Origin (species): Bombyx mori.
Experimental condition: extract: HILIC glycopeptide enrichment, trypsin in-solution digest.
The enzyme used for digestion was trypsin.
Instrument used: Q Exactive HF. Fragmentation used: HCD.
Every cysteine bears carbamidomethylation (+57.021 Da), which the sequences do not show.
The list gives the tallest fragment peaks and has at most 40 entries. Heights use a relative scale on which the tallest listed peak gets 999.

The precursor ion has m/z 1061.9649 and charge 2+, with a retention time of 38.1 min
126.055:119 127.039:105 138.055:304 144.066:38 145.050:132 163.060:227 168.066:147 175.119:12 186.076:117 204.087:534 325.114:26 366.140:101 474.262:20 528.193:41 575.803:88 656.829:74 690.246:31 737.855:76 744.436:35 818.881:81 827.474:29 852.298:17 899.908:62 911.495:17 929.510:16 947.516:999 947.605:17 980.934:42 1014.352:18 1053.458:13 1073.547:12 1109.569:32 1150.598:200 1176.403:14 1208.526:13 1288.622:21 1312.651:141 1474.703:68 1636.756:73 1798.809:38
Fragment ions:
175.119 → y1 +R
1208.526 → y11
Rank 1: DDNTSPGDISTSSNNQNSNR
Reliability: weak
Neutral mass: 2121.915 Da